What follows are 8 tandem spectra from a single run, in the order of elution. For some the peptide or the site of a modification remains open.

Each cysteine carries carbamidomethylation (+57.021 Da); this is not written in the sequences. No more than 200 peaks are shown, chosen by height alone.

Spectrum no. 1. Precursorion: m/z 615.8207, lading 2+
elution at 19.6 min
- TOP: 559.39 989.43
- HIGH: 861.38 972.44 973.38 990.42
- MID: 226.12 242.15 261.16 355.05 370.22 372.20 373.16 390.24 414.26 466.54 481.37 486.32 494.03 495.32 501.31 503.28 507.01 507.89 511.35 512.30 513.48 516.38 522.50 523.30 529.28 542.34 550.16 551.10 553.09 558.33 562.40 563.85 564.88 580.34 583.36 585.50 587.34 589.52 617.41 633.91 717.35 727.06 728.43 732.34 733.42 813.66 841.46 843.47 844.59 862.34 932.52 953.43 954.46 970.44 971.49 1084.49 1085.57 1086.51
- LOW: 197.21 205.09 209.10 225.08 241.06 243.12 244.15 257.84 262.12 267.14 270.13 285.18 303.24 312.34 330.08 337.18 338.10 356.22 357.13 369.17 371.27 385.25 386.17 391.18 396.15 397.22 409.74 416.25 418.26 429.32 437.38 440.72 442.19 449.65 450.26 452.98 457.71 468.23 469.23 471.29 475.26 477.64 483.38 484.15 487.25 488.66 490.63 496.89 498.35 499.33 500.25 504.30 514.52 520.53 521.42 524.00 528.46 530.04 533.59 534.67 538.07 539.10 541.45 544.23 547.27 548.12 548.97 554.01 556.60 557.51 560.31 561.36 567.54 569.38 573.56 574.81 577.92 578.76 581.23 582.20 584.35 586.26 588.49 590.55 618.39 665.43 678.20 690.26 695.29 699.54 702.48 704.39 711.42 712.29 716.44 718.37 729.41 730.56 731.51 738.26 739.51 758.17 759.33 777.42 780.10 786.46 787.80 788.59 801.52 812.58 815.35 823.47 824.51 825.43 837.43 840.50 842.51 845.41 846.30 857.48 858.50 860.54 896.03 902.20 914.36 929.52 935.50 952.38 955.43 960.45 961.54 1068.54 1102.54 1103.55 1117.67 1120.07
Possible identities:
  IKQENN(+0.98)LENK, 80%
  IKQEN(+0.98)NLENK, 15%
Matched peaks under the best match: 242.15 (b2), 261.16 (y2), 370.22 (b3), 371.27 (b3 iso1), 372.20 (y3-18), 390.24 (y3), 391.18 (y3 iso1), 471.29 (a4), 499.33 (b4), 503.28 (y4), 504.30 (y4 iso1), 559.39 (y9(2+)), 728.43 (b6), 729.41 (b6 iso1), 732.34 (y6), 733.42 (y6 iso1), 841.46 (b7), 861.38 (y7), 862.34 (y7 iso1), 953.43 (b8-17), 954.46 (b8-17 iso1), 970.44 (b8), 972.44 (y8-17), 973.38 (y8-17 iso1), 989.43 (y8), 990.42 (y8 iso1), 1084.49 (b9)

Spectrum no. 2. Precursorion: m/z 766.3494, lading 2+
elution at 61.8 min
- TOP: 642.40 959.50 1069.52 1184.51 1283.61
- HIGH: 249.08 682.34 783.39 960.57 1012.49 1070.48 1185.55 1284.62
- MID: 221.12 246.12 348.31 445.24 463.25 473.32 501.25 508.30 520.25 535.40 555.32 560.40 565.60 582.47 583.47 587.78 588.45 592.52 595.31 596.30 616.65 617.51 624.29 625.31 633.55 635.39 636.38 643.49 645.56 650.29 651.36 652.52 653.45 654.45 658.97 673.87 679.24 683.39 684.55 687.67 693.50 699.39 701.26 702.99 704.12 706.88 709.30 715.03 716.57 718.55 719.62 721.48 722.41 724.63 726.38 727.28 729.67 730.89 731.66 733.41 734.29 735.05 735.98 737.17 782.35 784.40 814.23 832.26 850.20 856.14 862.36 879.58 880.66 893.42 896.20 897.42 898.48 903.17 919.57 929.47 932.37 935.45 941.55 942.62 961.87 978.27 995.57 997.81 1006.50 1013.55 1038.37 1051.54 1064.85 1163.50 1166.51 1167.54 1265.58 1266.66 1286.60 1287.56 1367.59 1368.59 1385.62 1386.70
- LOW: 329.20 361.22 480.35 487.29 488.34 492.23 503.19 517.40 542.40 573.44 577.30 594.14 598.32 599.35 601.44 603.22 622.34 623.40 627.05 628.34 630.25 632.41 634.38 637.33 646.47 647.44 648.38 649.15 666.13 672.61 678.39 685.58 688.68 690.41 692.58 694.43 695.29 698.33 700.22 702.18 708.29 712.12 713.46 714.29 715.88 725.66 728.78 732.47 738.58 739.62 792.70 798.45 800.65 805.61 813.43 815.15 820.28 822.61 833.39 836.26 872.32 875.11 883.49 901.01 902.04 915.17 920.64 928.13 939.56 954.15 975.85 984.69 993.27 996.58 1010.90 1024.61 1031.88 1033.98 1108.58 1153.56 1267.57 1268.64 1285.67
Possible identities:
  TFVDGN(+0.98)NTSSFDVK, 90%
  TFVDGNN(+0.98)TSSFDVK, 5%
Explained intensity: 44%
Matched peaks under the best match: 221.12 (a2), 246.12 (y2), 249.08 (b2), 348.31 (b3), 361.22 (y3), 445.24 (b4-18), 463.25 (b4), 492.23 (a5), 508.30 (y4), 520.25 (b5), 535.40 (y10(2+)), 577.30 (y5-18), 595.31 (y5), 596.30 (y5 iso1), 635.39 (b6), 642.40 (y12(2+)), 682.34 (y6), 683.39 (y6 iso1), 783.39 (y7), 784.40 (y7 iso1), 832.26 (b8-18), 897.42 (y8), 898.48 (y8 iso1), 1012.49 (y9), 1013.55 (y9 iso1), 1069.52 (y10), 1070.48 (y10 iso1), 1166.51 (y11-18), 1184.51 (y11), 1185.55 (y11 iso1), 1265.58 (y12-18), 1266.66 (y12-18 iso1), 1283.61 (y12), 1284.62 (y12 iso1), 1286.60 (b12), 1287.56 (b12 iso1), 1367.59 (b13-18), 1368.59 (b13-17), 1385.62 (b13), 1386.70 (b13 iso1)

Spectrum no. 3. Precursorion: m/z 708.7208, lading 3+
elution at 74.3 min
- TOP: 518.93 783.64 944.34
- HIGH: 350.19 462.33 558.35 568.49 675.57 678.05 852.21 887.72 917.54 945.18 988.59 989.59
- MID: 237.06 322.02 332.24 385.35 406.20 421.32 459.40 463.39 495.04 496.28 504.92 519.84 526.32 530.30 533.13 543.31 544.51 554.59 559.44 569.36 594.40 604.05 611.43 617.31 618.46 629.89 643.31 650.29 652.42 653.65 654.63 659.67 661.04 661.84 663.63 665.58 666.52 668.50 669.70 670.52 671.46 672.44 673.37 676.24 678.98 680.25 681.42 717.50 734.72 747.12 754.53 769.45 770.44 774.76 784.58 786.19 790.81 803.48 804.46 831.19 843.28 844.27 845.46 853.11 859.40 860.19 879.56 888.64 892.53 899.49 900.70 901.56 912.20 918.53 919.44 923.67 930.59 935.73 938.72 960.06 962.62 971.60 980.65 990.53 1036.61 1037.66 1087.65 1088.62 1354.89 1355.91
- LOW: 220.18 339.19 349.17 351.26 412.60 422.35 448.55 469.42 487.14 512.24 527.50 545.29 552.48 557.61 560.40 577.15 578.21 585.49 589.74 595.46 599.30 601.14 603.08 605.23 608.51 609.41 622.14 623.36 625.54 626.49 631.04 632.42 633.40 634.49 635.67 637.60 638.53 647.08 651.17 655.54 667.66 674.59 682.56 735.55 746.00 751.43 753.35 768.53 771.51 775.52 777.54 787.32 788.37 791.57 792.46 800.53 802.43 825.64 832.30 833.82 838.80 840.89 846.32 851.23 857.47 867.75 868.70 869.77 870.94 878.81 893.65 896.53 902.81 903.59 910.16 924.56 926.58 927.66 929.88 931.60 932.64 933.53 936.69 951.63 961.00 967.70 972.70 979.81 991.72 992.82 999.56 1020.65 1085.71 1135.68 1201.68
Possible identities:
  VHLAHPNPGLVANLFHSATK picked at isotope +1, 99%
Explained intensity: 50%
Matched peaks: 237.06 (b2), 350.19 (b3), 351.26 (b3 iso1), 385.35 (b7(2+)), 406.20 (y4), 421.32 (b4), 462.33 (b9(2+)), 518.93 (b10(2+)), 543.31 (y5), 544.51 (y10(2+)), 558.35 (b5), 559.44 (b5 iso1), 568.49 (b11(2+)), 604.05 (b12(2+)), 661.04 (b13(2+)), 672.44 (y6-18), 675.57 (y19(3+)), 678.05 (y13(2+)), 769.45 (b7), 770.44 (b7 iso1), 783.64 (y15(2+)), 803.48 (y7), 804.46 (y7 iso1), 852.21 (y16(2+)), 859.40 (b16(2+)), 887.72 (y17(2+)), 917.54 (y8), 918.53 (y8 iso1), 944.34 (y18(2+)), 988.59 (y9), 989.59 (y9 iso1), 1036.61 (b10), 1037.66 (b10 iso1), 1087.65 (y10), 1088.62 (y10 iso1), 1135.68 (b11), 1354.89 (y13), 1355.91 (y13 iso1)

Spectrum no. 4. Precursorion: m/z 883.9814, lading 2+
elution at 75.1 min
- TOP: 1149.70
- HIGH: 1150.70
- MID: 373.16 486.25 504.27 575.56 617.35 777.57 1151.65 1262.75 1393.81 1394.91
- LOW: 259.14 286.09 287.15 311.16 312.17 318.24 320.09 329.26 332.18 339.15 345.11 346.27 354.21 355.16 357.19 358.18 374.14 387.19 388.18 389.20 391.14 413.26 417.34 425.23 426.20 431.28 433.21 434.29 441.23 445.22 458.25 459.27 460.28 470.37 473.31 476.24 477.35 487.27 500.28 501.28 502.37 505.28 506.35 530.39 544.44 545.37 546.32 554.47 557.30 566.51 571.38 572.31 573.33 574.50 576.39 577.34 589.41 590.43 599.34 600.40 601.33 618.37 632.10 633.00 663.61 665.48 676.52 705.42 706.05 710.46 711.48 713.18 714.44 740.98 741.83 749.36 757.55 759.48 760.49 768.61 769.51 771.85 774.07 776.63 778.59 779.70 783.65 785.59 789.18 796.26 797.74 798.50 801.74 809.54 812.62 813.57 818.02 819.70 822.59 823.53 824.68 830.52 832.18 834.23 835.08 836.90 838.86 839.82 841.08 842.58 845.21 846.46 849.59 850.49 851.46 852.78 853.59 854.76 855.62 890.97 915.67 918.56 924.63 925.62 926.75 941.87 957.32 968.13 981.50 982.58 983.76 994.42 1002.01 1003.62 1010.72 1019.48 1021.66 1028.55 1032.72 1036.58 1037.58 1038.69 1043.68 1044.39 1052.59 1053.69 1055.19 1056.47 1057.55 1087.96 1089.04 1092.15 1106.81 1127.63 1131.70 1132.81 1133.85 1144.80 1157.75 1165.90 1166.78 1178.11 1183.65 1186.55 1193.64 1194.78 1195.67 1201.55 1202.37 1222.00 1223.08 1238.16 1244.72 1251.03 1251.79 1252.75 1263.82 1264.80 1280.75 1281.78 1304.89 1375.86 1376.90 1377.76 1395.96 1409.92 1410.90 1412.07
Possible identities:
  GDLAFIPAGTIHSIPEK picked at isotope +1, 99%
Explained intensity: 56%
Matched peaks: 373.16 (y3), 374.14 (y3 iso1), 504.27 (b5), 505.28 (b5 iso1), 575.56 (y11(2+)), 589.41 (a6), 599.34 (b6-18), 600.40 (b6-18 iso1), 617.35 (b6), 618.37 (b6 iso1), 710.46 (y6), 711.48 (y6 iso1), 981.50 (y9), 982.58 (y9 iso1), 1052.59 (y10), 1053.69 (y10 iso1), 1131.70 (y11-18), 1132.81 (y11-18 iso1), 1149.70 (y11), 1150.70 (y11 iso1), 1375.86 (b14-18), 1376.90 (b14-18 iso1), 1393.81 (b14), 1394.91 (b14 iso1), 1409.92 (y13), 1410.90 (y13 iso1)

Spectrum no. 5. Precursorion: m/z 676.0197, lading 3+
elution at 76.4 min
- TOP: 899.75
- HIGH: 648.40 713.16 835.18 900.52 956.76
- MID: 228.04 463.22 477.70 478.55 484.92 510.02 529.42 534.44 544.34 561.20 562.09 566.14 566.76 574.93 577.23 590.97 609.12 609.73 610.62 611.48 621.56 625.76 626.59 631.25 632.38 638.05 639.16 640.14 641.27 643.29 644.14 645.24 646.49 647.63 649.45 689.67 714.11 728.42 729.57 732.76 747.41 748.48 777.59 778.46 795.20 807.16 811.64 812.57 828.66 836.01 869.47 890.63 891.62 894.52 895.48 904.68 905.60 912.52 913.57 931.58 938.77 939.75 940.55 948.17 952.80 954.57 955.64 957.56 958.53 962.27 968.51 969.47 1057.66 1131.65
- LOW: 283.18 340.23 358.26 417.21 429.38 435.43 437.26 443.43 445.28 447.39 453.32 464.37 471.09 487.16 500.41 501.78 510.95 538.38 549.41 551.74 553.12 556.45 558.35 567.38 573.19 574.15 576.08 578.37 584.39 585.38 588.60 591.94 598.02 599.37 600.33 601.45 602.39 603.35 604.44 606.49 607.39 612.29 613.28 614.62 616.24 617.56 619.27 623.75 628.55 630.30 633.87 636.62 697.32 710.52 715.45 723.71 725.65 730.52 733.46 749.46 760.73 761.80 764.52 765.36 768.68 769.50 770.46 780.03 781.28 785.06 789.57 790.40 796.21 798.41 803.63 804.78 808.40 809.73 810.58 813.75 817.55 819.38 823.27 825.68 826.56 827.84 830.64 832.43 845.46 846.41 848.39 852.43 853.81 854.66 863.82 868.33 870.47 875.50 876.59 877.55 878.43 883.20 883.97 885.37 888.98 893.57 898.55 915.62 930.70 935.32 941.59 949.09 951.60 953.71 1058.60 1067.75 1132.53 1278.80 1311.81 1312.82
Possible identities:
  LNEDELMILPEPQKVEK picked at isotope +1, 50%
  LN(+0.98)EDELMILPEPQKVEK, 35%
Matched peaks under the best match: 477.70 (y8(2+)), 534.44 (y9(2+)), 590.97 (y10(2+)), 713.16 (y12(2+)), 728.42 (y6), 777.59 (y13(2+)), 835.18 (y14(2+)), 845.46 (b7), 846.41 (b7 iso1), 890.63 (y15-18(2+)), 899.75 (y15(2+)), 954.57 (y8), 955.64 (y8 iso1), 956.76 (y16(2+)), 1311.81 (y11), 1312.82 (y11 iso1)

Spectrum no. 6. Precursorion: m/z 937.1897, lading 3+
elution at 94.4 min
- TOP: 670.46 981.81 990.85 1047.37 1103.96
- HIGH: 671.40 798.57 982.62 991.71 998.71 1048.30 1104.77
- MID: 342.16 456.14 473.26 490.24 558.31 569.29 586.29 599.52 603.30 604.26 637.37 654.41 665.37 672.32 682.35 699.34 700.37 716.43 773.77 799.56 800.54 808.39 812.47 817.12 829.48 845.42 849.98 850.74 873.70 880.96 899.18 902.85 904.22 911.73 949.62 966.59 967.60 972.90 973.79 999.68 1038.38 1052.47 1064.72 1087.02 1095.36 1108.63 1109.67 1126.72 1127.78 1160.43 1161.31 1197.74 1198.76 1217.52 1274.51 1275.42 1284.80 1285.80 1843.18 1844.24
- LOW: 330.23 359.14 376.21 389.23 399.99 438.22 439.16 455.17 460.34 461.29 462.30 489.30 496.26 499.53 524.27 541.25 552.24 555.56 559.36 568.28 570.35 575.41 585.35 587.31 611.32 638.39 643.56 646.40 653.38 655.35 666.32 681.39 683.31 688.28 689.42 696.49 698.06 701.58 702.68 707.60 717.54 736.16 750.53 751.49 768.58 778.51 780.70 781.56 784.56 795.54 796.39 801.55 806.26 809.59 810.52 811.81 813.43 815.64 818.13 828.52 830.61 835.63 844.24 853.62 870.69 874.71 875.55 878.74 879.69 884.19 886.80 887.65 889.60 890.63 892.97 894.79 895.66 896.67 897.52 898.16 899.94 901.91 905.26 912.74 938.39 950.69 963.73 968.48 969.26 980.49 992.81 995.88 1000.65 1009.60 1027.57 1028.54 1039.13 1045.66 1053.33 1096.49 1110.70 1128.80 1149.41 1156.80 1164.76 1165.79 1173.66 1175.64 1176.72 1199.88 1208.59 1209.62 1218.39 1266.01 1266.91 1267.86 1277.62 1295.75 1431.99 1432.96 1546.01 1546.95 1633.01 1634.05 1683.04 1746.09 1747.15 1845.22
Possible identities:
  NFNNLIIHPLSNFSAQSIKPLALTR picked at isotope +1, 95%
Explained intensity: 57%
Matched peaks: 376.21 (b3), 389.23 (y3), 460.34 (y4), 490.24 (b4), 585.35 (b5-18), 586.29 (b5-17), 587.31 (b5-17 iso1), 603.30 (b5), 604.26 (b5 iso1), 670.46 (y6), 671.40 (y6 iso1), 699.34 (b6-17), 700.37 (b6-17 iso1), 716.43 (b6 or y13(2+)), 798.57 (y7), 799.56 (y7 iso1), 812.47 (b7-17), 813.43 (b7-17 iso1), 817.12 (y15(2+)), 829.48 (b7), 830.61 (b7 iso1), 849.98 (y23(3+)), 873.70 (y16(2+)), 911.73 (y8), 912.74 (y8 iso1), 966.59 (b8), 967.60 (b8 iso1), 981.81 (y18-18(2+)), 990.85 (y18(2+)), 998.71 (y9), 999.68 (y9 iso1), 1038.38 (y19-18(2+)), 1047.37 (y19(2+)), 1103.96 (y20(2+)), 1108.63 (y10-18), 1109.67 (y10-17 or b20-18(2+)), 1126.72 (y10), 1127.78 (y10 iso1), 1160.43 (y21(2+)), 1176.72 (b10), 1197.74 (y11), 1198.76 (y11 iso1), 1217.52 (y22(2+)), 1274.51 (y23(2+)), 1284.80 (y12), 1285.80 (y12 iso1), 1546.01 (y14), 1546.95 (y14 iso1), 1633.01 (y15), 1634.05 (y15 iso1), 1746.09 (y16), 1747.15 (y16 iso1), 1843.18 (y17), 1844.24 (y17 iso1)

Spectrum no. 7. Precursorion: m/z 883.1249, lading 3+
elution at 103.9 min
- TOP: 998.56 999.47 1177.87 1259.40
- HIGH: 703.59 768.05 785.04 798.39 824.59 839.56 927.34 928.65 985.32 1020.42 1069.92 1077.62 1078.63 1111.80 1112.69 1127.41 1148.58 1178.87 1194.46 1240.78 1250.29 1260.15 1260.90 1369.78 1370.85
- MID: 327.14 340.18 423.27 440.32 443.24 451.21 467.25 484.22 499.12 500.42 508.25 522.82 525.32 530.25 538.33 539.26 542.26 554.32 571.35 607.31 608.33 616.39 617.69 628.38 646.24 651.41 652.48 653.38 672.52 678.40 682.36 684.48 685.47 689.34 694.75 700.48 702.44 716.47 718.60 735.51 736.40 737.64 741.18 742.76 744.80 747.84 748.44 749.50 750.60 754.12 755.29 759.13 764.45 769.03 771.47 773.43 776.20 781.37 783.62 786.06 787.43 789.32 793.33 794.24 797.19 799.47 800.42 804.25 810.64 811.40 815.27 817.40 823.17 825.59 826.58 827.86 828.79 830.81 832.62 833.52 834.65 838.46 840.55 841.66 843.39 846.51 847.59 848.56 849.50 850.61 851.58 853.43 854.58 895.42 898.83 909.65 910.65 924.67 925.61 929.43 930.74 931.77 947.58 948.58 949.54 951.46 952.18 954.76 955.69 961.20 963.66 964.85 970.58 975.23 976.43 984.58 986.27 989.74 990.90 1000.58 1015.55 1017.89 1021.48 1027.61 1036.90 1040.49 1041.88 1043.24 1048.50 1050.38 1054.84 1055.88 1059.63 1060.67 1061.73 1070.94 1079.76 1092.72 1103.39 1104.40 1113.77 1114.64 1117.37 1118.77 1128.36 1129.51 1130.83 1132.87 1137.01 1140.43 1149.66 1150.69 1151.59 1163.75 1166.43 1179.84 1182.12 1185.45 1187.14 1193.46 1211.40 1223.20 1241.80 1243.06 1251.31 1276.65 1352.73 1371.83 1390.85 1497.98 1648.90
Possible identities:
  KYTDVAGNVEAKEEIAEFIDYLK picked at isotope +2, 90%
  KYTDVAGN(+0.98)VEAKEEIAEFIDYLK picked at isotope +1, 5%
Explained intensity: 38%
Matched peaks under the best match: 423.27 (y3), 508.25 (b4), 538.33 (y4), 607.31 (b5), 608.33 (b5 iso1), 651.41 (y5), 678.40 (b6), 703.59 (b13(2+)), 735.51 (b7), 749.50 (y12(2+)), 768.05 (b14(2+)), 785.04 (y13(2+)), 798.39 (y6), 824.59 (b15(2+)), 849.50 (b8 or y14(2+)), 924.67 (b17(2+)), 927.34 (y7), 948.58 (b9), 949.54 (b9 iso1), 984.58 (y17(2+)), 998.56 (y8), 1020.42 (y18(2+)), 1054.84 (b19(2+)), 1059.63 (b10-18), 1069.92 (y19(2+)), 1077.62 (b10), 1078.63 (b10 iso1), 1111.80 (y9), 1127.41 (y20(2+)), 1148.58 (b11), 1149.66 (b11 iso1), 1177.87 (y21(2+)), 1240.78 (y10), 1241.80 (y10 iso1), 1250.29 (b22(2+) or y22-18(2+)), 1259.40 (y22(2+)), 1276.65 (b12), 1369.78 (y11), 1370.85 (y11 iso1), 1497.98 (y12)

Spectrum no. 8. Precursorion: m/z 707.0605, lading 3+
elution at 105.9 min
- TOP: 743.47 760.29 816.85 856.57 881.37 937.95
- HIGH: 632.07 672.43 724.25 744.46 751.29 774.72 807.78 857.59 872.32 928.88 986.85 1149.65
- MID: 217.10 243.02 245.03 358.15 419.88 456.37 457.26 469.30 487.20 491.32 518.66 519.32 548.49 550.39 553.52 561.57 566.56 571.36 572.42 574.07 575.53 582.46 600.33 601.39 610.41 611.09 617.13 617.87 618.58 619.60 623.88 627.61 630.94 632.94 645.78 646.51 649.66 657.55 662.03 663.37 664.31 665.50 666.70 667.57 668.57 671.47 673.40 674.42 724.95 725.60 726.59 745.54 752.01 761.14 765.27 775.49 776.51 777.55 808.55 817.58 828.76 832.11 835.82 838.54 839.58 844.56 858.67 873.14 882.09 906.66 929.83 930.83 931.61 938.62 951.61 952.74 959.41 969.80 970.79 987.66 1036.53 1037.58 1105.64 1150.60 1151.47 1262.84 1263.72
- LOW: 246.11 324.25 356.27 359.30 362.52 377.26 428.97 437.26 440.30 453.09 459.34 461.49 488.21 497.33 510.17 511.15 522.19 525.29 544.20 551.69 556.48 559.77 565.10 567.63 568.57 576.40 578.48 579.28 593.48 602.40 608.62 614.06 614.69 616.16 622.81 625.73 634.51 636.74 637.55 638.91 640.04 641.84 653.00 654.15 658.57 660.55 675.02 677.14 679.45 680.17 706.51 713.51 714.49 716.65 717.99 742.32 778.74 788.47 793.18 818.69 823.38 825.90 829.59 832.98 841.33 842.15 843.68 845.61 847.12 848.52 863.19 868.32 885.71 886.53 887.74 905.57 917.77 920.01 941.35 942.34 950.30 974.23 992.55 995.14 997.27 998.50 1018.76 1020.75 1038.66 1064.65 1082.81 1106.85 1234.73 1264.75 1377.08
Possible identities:
  DELEILDAHILIATDPVLK picked at isotope +1, 99%
Explained intensity: 52%
Matched peaks: 217.10 (a2), 245.03 (b2), 358.15 (b3), 456.37 (y4), 457.26 (y4 iso1), 487.20 (b4), 488.21 (b4 iso1), 518.66 (b9(2+)), 571.36 (y5), 572.42 (y5 iso1), 575.53 (b10(2+)), 600.33 (b5), 632.07 (b11(2+)), 645.78 (y12(2+)), 668.57 (y18(3+)), 672.43 (y6), 673.40 (y6 iso1), 724.25 (b13(2+)), 743.47 (y7), 744.46 (y7 iso1), 760.29 (y14(2+)), 774.72 (b14(2+)), 816.85 (y15(2+)), 832.11 (b15(2+)), 838.54 (y8-18), 839.58 (y8-18 iso1), 856.57 (y8), 857.59 (y8 iso1), 881.37 (y16(2+)), 937.95 (y17(2+)), 951.61 (y9-18), 952.74 (y9-18 iso1), 986.85 (b18(2+)), 1036.53 (b9), 1037.58 (b9 iso1), 1082.81 (y10), 1149.65 (b10), 1150.60 (b10 iso1), 1262.84 (b11)

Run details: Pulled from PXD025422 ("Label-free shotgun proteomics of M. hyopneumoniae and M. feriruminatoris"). The study's record names Mesomycoplasma hyopneumoniae 232 and Mycoplasma feriruminatoris. Washed cell pellets lysed in urea or SDS (FASP) buffer, reduced, alkylated, digested with Lys-C then trypsin, C18 desalted; nanoLC C18 120 min gradient on LTQ-Orbitrap Velos Pro, positive DDA top-20 CID. Sample details: strain: 232; material: cells; medium: Hayflick medium without glucose with 0.5% sodium pyruvate; time: 48 h growth. The sample was digested using trypsin. The measurements used LTQ Orbitrap Velos as the mass spectrometer and CID for fragmentation. Fragment m/z values are accurate only to about 0.5.